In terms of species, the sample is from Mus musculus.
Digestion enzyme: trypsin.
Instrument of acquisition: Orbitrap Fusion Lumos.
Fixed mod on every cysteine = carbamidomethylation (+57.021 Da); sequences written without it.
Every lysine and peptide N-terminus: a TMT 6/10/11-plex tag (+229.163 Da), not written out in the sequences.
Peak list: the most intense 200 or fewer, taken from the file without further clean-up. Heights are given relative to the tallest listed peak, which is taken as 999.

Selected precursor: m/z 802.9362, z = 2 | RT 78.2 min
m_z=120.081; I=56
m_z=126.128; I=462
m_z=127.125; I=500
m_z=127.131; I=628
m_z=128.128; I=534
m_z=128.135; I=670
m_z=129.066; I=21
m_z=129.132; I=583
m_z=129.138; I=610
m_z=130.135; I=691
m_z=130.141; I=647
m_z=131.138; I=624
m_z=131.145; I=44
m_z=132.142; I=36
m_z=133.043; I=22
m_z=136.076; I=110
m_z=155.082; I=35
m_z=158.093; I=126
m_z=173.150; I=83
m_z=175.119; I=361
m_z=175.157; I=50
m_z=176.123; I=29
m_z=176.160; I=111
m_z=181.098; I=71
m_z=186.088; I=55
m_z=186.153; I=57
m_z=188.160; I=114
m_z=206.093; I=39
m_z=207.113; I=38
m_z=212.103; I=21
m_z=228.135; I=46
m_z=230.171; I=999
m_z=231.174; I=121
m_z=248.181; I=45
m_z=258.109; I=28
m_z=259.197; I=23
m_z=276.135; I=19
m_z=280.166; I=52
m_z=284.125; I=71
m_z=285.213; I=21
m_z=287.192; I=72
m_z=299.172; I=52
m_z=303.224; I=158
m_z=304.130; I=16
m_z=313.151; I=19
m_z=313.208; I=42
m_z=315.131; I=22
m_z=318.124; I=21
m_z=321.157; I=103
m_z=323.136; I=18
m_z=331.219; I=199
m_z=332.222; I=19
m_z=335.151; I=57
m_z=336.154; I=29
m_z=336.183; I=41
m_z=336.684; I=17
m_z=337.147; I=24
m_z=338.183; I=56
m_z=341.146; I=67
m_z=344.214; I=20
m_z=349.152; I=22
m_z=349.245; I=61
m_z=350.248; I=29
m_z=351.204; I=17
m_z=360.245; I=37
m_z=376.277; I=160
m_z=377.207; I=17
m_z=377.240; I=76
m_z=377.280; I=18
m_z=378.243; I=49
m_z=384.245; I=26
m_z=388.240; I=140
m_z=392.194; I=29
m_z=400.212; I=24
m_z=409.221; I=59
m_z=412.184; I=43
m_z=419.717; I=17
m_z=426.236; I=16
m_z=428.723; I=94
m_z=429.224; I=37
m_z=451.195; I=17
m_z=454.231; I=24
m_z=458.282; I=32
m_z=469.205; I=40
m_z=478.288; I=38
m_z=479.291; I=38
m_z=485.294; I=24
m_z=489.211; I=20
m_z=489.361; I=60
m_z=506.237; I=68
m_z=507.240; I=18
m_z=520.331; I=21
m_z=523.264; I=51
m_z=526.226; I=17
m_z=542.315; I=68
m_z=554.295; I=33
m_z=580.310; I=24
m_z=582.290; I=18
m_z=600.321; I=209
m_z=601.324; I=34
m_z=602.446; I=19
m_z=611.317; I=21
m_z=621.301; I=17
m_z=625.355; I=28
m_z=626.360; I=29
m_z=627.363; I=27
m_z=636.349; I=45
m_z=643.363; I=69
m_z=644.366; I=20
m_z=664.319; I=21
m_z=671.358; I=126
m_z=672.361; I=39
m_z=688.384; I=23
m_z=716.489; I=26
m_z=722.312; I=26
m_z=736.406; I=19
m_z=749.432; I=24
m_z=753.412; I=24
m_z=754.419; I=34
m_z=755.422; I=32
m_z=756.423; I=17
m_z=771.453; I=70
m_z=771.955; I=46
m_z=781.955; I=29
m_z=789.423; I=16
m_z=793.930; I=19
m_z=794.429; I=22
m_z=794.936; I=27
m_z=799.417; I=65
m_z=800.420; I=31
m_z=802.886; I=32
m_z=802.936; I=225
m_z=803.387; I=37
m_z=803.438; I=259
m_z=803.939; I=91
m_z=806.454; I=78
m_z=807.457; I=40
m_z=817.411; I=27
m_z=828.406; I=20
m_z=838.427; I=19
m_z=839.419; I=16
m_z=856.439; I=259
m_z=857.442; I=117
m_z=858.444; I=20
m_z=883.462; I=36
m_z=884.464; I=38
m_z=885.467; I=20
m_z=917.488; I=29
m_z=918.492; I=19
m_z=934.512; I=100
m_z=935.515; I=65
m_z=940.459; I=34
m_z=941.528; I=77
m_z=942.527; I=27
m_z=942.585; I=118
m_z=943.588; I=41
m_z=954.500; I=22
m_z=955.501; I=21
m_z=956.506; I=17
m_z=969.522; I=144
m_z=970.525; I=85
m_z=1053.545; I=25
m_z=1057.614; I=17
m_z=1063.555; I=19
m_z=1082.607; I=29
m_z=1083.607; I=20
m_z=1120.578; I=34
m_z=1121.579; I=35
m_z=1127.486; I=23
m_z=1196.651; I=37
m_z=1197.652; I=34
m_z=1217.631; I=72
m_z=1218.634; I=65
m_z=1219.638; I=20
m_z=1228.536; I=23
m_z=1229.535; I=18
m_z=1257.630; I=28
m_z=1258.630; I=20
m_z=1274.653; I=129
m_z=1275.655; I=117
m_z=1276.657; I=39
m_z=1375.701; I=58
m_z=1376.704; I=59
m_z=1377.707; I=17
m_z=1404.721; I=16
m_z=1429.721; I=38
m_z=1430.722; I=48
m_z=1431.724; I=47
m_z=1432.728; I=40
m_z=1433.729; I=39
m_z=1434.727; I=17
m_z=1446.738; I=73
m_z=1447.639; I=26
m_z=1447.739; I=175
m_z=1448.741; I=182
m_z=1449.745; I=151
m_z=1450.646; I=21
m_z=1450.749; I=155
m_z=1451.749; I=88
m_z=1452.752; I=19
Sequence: TGPGEQGLLNAYR
Match confidence: 0.99
Lower-ranked matches: none in contention
Chemical formula: C67[13C]4H114N19[15N]O22
Monoisotopic mass: 1603.8521 Da
Error: +3.6 ppm
Intensity explained: 71%
Cleavages seen: 12 of 12
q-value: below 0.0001
Protein match: FERM domain-containing protein 8 (Frmd8, Q3UFK8)
Location: 223-235
Species: Mus musculus
Neutral mass: 1603.858 Da
Peak labels: 175.119 = y(1); 338.183 = y(2); 409.221 = y(3); 523.264 = y(4); 636.349 = y(5); 749.432 = y(6); 806.454 = y(7); 934.512 = y(8); 1063.555 = y(9); 1120.578 = y(10); 1217.631 = y(11); 1274.653 = y(12); 331.219 = b(1); 388.240 = b(2); 485.294 = b(3); 542.315 = b(4); 671.358 = b(5); 799.417 = b(6); 856.439 = b(7); 969.522 = b(8); 1082.607 = b(9); 1196.651 = b(10); 158.093 = y(1)-NH3; 321.157 = y(2)-NH3; 392.194 = y(3)-NH3; 506.237 = y(4)-NH3; 789.423 = y(7)-NH3; 917.488 = y(8)-NH3; 1257.630 = y(12)-NH3; 838.427 = b(7)-H2O; 839.419 = b(7)-NH3; 303.224 = a(1); 360.245 = a(2); 643.363 = a(5); 941.528 = a(8); 793.930 = p-H2O^2; 794.429 = p-NH3^2; 802.936 = p^2; 212.103 = internal GPG; 284.125 = internal PGE; 299.172 = internal QGL; 315.131 = internal GEQ; 341.146 = internal GPGE; 349.152 = internal NAY; 412.184 = internal PGEQ; 469.205 = internal PGEQG; 582.290 = internal PGEQGL; 136.076 = imm. Y; 230.171 = intact tag; 126.128 = reporter; 127.125 = reporter; 127.131 = reporter; 128.128 = reporter; 128.135 = reporter; 129.132 = reporter; 129.138 = reporter; 130.135 = reporter; 130.141 = reporter; 131.138 = reporter; 131.145 = reporter; 132.142 = reporter iso1; 176.123 = y(1) iso1; 231.174 = intact tag iso1; 332.222 = b(1) iso1; 507.240 = y(4)-NH3 iso1; 644.366 = a(5) iso1; 672.361 = b(5) iso1; 794.936 = p-NH3^2 iso1; 800.420 = b(6) iso1; 803.438 = p^2 iso1; 803.939 = p^2 iso2; 807.457 = y(7) iso1; 857.442 = b(7) iso1; 858.444 = b(7) iso2; 918.492 = y(8)-NH3 iso1; 935.515 = y(8) iso1; 942.527 = a(8) iso1; 970.525 = b(8) iso1; 1083.607 = b(9) iso1; 1121.579 = y(10) iso1; 1197.652 = b(10) iso1; 1218.634 = y(11) iso1; 1219.638 = y(11) iso2; 1258.630 = y(12)-NH3 iso1; 1275.655 = y(12) iso1; 1276.657 = y(12) iso2
Another precursor seems to contribute: M(ox)ATDPENIIK/2 at m/z 803.45, with 376.277 = y(1); 489.361 = y(2); 602.446 = y(3); 664.319 = b(4); 716.489 = y(4); 942.585 = y(6); 1057.614 = y(7)